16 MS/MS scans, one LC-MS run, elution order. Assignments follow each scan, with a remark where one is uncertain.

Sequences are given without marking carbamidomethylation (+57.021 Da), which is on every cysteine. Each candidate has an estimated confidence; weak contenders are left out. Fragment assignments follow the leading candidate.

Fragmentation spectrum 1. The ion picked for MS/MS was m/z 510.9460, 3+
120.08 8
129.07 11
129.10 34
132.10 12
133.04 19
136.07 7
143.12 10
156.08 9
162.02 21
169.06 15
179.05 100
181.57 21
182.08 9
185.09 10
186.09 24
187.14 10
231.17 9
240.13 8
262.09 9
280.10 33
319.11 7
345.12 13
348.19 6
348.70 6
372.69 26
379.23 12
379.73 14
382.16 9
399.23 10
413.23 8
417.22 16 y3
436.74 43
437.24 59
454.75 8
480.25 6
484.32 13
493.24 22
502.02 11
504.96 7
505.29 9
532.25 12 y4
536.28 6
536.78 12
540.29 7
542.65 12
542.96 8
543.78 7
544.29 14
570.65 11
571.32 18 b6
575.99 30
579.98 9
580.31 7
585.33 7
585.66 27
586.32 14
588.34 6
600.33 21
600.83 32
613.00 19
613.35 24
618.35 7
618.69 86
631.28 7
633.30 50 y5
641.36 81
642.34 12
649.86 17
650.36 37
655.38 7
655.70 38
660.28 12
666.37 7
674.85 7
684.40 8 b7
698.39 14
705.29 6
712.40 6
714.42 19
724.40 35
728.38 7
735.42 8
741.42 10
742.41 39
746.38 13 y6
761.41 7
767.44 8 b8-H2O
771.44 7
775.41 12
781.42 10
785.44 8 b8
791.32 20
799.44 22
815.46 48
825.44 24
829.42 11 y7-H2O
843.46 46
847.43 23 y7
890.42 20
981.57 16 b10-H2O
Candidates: {"KVSAQGITLTDNQR": "90%"}
Error: +0.0 ppm
Bonds covered: 6 of 13

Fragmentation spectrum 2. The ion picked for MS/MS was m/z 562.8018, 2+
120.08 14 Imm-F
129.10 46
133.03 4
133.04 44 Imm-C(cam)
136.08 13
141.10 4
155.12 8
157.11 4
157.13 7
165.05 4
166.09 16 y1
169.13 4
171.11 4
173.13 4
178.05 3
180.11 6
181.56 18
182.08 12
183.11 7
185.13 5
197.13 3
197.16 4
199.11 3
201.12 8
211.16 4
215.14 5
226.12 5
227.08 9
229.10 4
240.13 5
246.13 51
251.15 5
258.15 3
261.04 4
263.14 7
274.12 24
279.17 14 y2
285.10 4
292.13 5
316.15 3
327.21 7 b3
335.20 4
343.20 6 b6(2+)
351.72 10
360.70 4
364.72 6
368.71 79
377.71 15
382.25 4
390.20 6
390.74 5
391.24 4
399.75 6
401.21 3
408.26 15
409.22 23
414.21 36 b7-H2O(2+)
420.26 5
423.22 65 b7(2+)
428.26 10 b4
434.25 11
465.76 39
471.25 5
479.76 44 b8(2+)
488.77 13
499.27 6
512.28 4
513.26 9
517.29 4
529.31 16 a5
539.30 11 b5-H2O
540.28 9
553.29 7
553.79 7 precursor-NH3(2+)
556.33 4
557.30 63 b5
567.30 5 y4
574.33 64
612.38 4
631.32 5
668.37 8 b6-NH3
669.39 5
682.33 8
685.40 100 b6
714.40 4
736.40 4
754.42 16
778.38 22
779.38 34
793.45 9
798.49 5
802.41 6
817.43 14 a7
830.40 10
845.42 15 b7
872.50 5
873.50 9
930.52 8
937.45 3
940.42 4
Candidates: {"RVATEKCLF via the M+1 peak": "99%"}
Bonds covered: 6 of 8

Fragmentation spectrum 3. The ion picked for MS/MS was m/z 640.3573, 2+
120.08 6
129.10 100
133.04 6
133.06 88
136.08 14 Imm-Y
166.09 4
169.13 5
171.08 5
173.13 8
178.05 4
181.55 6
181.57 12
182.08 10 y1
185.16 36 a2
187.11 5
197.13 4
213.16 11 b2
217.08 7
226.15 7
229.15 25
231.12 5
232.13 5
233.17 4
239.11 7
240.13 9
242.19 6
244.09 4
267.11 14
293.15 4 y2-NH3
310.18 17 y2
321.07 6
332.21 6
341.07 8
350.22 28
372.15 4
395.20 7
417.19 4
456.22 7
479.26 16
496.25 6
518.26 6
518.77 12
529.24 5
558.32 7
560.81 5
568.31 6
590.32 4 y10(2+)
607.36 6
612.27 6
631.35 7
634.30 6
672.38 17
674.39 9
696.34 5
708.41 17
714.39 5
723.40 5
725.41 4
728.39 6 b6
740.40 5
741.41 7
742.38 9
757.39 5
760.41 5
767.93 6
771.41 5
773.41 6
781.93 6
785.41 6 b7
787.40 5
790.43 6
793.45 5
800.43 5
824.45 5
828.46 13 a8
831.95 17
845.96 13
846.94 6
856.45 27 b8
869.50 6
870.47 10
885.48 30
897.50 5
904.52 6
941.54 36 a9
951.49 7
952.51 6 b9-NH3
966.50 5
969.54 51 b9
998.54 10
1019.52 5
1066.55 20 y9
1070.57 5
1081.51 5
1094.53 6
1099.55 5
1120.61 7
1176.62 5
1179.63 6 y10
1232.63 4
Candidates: {"VLTEREGALKY via the M+1 peak": "99%"}
Bonds covered: 7 of 10

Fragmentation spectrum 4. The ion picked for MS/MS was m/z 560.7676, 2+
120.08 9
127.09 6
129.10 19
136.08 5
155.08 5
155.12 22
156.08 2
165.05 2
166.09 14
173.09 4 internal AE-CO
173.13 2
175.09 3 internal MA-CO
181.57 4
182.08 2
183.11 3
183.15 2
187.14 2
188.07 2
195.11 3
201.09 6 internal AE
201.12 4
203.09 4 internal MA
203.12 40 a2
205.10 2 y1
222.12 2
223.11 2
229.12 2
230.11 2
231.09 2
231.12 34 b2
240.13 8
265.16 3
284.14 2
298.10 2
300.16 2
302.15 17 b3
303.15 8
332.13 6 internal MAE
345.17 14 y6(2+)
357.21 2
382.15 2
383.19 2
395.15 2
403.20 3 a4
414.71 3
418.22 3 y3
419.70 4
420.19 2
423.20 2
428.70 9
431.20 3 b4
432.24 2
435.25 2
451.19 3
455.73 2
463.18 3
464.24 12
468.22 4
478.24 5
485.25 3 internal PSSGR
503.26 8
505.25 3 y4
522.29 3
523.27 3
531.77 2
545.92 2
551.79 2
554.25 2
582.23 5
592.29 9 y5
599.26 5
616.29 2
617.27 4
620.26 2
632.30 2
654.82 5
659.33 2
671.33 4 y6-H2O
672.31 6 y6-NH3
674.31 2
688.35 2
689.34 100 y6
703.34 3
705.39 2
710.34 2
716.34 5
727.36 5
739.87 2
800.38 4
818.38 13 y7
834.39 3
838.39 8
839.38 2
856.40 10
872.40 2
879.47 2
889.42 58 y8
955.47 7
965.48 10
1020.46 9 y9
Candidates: {"VMAEPSSGRW via the M+1 peak": "99%"}
Bonds covered: 8 of 9

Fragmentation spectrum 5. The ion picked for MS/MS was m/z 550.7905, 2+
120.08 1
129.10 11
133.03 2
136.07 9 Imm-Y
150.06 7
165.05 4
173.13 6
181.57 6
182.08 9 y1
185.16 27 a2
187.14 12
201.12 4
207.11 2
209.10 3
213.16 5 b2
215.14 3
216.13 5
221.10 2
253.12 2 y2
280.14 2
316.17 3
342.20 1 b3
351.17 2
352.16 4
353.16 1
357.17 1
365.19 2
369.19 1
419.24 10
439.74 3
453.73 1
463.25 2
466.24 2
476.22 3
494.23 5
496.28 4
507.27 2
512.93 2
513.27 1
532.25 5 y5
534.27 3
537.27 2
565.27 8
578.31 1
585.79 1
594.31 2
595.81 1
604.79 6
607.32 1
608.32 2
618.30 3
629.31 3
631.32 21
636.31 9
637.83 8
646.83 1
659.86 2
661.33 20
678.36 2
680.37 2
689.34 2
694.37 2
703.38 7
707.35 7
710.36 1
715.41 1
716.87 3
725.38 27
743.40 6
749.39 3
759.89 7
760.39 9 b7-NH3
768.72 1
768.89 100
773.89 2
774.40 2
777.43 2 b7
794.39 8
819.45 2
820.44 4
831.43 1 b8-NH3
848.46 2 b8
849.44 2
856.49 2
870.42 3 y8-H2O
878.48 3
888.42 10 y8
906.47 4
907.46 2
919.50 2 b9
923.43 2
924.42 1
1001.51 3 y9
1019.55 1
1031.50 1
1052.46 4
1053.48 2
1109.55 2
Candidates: {"VIENLHAAAY": "95%"}
Error: +0.2 ppm
Bonds covered: 7 of 9

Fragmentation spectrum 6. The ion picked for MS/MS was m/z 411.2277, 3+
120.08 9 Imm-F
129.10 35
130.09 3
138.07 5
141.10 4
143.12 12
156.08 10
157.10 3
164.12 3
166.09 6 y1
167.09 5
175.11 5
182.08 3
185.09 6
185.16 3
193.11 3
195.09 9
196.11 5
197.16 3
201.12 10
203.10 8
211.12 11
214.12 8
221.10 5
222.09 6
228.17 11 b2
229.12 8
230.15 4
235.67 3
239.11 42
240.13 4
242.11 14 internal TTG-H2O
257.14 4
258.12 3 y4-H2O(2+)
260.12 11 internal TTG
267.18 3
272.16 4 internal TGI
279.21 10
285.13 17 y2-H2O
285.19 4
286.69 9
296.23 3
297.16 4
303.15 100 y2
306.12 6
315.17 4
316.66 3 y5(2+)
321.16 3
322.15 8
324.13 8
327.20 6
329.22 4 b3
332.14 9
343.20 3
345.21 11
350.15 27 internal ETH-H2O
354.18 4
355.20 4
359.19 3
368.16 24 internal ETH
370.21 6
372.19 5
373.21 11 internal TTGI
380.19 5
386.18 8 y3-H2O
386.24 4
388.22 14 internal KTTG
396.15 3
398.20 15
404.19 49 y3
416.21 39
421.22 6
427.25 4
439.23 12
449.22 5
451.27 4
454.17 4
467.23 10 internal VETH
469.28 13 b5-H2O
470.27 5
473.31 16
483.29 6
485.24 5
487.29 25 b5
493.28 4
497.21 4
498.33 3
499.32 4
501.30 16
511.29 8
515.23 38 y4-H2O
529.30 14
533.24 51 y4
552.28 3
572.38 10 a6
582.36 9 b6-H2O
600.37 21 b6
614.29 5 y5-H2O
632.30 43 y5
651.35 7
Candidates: {"VKTTGIVETHF": "98%"}
Error: +0.4 ppm
Bonds covered: 8 of 10

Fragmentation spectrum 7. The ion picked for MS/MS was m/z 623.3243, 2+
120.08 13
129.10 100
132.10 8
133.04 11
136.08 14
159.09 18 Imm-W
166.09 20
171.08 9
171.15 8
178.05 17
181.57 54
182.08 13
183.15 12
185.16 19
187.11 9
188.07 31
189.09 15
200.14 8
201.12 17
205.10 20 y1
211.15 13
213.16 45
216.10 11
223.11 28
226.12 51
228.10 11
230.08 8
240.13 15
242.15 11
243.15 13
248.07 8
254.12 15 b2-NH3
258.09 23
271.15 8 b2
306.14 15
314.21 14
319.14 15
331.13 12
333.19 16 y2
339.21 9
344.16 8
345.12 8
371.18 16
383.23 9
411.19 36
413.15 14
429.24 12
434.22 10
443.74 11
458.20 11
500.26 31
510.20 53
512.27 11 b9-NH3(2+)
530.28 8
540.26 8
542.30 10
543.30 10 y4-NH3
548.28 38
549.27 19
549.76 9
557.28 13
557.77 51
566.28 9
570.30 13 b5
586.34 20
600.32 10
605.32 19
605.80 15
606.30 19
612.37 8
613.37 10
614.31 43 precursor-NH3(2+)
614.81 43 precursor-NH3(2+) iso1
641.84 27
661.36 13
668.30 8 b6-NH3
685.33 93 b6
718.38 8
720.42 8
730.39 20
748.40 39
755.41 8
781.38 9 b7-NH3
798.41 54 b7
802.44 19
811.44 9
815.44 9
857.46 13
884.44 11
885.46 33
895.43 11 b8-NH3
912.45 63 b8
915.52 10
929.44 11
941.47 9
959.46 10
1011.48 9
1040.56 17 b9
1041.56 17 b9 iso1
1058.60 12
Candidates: {"NRLGEDLNKW via the M+1 peak": "99%"}
Bonds covered: 6 of 9

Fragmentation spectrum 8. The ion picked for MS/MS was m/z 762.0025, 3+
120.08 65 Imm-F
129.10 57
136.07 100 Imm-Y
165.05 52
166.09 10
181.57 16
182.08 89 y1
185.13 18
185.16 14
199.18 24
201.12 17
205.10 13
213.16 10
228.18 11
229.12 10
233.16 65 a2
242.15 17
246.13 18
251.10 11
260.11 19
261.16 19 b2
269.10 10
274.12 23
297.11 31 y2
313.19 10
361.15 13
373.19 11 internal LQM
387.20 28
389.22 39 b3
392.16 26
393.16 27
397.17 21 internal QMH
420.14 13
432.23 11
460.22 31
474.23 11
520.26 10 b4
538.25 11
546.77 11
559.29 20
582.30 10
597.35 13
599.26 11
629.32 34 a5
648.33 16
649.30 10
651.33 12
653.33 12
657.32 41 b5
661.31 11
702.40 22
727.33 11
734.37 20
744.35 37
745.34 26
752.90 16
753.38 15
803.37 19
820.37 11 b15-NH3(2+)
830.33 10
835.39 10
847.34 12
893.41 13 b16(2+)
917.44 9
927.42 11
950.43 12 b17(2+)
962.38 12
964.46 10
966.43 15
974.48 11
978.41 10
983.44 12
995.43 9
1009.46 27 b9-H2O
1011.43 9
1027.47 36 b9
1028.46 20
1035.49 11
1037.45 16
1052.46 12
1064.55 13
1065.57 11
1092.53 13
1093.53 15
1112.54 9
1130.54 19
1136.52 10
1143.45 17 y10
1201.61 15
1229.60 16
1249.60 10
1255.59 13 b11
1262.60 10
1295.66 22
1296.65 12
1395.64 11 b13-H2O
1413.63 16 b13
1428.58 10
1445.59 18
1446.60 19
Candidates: {"FLQMHPDGTIDGTKDENSDY via the M+1 peak": "99%"}
Bonds covered: 12 of 19

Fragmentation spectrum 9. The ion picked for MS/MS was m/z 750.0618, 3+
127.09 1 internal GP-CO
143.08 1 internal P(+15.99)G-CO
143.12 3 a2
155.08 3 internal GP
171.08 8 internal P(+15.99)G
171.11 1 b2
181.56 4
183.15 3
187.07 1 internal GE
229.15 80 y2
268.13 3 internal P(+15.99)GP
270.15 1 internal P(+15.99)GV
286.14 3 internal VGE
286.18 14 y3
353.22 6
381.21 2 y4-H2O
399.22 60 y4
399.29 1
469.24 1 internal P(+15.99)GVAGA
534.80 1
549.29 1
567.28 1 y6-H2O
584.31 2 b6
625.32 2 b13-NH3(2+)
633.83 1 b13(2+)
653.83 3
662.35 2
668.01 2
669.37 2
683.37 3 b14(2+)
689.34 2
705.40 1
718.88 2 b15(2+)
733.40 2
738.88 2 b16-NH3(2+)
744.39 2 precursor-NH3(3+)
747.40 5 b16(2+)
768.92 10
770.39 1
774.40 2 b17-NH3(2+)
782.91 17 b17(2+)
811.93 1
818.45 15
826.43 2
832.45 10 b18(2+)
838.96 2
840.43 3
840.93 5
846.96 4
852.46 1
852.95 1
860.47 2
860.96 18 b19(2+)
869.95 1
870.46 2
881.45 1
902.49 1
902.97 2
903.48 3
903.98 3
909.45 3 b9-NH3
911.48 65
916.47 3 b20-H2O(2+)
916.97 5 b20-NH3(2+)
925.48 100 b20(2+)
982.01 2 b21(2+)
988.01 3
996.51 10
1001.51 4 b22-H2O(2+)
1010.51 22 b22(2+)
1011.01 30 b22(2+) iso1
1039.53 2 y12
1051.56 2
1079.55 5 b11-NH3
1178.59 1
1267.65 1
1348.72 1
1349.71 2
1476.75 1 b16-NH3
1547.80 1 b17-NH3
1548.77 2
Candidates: {"GLP(+15.99)GSRGERGLP(+15.99)GVAGAVGEP(+15.99)GPL": "70%"}

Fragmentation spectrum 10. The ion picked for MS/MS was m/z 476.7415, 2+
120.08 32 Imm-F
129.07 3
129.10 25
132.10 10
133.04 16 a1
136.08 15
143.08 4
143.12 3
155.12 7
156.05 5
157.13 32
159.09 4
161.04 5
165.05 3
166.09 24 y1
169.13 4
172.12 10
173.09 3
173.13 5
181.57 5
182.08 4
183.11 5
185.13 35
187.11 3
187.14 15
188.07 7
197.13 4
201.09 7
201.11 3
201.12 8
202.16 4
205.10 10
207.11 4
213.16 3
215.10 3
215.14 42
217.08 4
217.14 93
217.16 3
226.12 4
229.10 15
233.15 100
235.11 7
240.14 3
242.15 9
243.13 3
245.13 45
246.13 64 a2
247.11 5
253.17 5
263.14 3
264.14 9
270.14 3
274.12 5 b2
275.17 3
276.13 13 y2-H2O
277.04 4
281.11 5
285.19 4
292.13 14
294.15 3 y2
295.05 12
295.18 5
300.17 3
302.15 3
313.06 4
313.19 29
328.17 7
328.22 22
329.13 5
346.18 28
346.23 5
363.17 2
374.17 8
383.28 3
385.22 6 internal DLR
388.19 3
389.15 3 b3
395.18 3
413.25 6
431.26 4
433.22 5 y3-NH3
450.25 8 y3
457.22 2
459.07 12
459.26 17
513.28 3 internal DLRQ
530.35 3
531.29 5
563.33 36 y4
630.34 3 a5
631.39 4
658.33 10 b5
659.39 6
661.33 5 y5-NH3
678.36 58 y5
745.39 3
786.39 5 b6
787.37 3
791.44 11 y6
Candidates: {"CLDLRQF via the M+1 peak": "99%"}
Bonds covered: 6 of 6

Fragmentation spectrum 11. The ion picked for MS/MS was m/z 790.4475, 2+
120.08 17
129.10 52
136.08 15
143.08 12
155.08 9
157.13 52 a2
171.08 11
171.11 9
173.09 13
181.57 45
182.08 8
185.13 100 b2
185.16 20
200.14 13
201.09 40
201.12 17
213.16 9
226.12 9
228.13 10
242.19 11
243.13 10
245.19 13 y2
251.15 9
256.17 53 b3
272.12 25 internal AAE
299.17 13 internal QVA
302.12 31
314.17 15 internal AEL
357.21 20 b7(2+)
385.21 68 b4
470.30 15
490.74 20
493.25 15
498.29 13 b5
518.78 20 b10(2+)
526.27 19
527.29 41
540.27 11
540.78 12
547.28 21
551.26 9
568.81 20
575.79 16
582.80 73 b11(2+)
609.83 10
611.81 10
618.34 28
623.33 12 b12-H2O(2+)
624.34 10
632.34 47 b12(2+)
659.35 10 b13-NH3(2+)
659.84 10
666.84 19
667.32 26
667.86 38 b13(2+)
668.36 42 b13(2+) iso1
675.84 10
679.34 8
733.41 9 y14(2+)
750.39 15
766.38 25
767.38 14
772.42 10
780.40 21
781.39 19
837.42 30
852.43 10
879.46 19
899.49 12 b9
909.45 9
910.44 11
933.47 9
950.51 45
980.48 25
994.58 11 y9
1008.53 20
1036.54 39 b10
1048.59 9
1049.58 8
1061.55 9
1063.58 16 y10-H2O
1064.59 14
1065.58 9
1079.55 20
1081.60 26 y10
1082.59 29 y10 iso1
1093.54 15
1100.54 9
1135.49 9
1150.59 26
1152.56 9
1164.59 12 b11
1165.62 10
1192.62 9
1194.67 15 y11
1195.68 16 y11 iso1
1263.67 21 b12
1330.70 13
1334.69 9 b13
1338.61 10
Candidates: {"LAAELSKEGHQVALL via the M+1 peak": "99%"}
Bonds covered: 12 of 14

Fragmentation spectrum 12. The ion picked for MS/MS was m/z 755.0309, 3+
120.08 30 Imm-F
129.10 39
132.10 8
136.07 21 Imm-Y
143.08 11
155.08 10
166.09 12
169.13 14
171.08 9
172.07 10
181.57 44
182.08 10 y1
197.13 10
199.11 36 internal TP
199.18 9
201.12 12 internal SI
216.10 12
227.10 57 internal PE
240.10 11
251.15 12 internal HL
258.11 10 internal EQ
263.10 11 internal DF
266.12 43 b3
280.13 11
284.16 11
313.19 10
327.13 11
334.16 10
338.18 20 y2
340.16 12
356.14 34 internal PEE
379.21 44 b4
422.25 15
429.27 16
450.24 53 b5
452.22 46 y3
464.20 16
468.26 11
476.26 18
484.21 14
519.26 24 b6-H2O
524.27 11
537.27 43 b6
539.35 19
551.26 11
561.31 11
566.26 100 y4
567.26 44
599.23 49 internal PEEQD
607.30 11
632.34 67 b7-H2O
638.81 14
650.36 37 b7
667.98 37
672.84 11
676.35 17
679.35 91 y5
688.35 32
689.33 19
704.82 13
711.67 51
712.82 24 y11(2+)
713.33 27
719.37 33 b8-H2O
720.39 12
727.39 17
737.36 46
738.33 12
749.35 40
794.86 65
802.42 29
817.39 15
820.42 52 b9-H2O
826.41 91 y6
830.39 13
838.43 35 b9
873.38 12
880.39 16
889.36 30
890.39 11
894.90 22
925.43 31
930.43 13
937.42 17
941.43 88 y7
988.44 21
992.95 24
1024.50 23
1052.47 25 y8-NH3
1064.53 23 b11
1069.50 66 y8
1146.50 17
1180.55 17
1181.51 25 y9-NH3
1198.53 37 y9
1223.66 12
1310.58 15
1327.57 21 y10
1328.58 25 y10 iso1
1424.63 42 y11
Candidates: {"GAHLASISTPEEQDFINNRY via the M+1 peak": "99%"}
Bonds covered: 16 of 19

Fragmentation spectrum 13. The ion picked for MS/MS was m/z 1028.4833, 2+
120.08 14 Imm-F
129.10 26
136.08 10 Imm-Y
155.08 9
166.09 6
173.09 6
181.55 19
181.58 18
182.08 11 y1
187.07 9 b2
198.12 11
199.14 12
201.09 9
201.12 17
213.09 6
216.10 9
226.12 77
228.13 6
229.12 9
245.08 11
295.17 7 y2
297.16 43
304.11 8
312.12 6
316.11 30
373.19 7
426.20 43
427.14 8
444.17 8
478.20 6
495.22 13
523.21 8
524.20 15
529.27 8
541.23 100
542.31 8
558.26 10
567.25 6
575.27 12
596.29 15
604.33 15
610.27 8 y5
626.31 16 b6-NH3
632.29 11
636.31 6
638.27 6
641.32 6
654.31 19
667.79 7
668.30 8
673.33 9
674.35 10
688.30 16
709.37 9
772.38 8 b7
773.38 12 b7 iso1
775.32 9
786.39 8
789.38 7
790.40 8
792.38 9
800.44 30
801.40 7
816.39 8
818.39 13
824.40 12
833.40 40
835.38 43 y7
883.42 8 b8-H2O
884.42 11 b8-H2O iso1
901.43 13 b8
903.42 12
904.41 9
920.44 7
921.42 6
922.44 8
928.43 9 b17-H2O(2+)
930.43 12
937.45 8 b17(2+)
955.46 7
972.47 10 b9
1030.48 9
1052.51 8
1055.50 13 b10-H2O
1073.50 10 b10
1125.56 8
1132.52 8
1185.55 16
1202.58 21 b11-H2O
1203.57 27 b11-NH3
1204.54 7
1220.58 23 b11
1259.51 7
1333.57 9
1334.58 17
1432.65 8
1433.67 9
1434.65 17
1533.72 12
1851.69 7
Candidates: {"ADLKNTEEATFPQAEDLY via the M+1 peak": "99%"}
Bonds covered: 9 of 17

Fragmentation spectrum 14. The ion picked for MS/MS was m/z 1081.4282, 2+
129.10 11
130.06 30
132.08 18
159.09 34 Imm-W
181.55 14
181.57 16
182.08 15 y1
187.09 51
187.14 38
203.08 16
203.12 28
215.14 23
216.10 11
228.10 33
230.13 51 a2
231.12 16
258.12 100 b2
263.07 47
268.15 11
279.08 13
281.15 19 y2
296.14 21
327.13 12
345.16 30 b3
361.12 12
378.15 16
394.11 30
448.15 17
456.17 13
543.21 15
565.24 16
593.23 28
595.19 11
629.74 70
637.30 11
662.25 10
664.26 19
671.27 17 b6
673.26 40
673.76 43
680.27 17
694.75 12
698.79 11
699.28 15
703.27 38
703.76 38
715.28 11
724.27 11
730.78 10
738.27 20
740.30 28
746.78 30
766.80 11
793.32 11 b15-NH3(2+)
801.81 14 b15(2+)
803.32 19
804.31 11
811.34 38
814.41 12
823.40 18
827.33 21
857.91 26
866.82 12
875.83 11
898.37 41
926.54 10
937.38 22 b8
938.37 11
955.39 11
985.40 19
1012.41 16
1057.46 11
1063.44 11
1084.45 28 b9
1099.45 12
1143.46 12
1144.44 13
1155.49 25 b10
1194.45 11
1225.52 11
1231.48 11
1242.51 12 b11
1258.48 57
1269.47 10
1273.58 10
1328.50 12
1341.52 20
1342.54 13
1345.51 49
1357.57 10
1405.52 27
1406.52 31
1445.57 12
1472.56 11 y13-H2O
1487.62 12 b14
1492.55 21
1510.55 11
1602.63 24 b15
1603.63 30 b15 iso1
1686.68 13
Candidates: {"AWSPDNEHFASGGMDMM(+15.99)VY via the M+1 peak": "55%", "AWSPDNEHFASGGMDM(+15.99)MVY via the M+1 peak": "45%"}

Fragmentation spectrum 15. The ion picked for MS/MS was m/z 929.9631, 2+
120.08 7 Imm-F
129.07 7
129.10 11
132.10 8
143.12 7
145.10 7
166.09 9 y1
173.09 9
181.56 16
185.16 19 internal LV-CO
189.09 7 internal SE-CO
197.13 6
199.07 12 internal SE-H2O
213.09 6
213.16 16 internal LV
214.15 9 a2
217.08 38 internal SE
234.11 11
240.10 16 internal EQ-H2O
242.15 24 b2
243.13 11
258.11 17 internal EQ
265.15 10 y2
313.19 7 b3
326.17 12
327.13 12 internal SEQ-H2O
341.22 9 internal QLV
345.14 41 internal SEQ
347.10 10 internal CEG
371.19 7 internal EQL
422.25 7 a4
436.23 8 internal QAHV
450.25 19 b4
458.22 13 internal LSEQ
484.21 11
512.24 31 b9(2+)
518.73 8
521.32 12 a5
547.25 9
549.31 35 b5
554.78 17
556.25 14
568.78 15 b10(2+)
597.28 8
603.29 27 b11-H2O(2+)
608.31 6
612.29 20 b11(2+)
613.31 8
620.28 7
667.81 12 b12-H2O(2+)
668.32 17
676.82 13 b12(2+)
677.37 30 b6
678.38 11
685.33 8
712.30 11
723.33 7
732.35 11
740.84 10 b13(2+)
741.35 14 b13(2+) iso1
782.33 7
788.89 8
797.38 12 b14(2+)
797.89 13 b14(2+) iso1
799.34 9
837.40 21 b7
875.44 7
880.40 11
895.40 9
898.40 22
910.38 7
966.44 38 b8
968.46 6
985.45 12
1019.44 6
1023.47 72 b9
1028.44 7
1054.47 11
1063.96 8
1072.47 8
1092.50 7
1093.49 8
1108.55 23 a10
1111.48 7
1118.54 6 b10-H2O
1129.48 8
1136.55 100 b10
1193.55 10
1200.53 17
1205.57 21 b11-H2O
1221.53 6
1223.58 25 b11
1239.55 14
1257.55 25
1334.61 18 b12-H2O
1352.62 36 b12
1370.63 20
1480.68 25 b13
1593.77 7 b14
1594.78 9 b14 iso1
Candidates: {"IQAHVQCEGLSEQLVF via the M+1 peak": "99%"}
Bonds covered: 14 of 15

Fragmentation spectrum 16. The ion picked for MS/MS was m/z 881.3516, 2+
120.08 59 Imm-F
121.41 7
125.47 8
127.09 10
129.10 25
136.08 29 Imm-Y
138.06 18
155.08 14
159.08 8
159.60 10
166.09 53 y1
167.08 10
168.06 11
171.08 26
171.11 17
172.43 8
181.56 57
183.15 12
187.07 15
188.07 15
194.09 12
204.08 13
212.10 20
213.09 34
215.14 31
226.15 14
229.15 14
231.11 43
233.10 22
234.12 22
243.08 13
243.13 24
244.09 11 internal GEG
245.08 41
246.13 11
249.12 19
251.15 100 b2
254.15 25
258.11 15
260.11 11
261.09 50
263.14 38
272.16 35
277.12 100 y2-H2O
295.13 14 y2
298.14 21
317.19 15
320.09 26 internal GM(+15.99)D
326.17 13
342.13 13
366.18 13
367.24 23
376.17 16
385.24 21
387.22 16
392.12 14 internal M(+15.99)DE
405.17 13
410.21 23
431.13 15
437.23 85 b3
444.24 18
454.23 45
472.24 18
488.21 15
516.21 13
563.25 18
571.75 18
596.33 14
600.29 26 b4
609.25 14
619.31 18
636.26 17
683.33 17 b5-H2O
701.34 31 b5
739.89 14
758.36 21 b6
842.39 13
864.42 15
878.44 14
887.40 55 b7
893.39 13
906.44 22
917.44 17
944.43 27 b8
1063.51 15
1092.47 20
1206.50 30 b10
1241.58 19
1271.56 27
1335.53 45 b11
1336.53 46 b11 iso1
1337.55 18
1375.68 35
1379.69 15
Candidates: {"LHWYTGEGM(+15.99)DEMEF via the M+1 peak": "99%"}
Bonds covered: 11 of 13

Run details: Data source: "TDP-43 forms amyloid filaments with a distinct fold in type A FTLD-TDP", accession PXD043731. The sample derives from Homo sapiens. The study determines cryo-EM structures of assembled TDP-43 filaments from prefrontal cortex of individuals with type A FTLD-TDP. Mass spectrometry of the sarkosyl-insoluble, pronase-treated filament fraction was used to identify post-translational modifications of assembled TDP-43. The two runs are STAGE-tip fractions of chymotryptic digests; there is no control group. Enzyme: chymotrypsin. Fragmentation by HCD; spectra measured on Orbitrap Eclipse.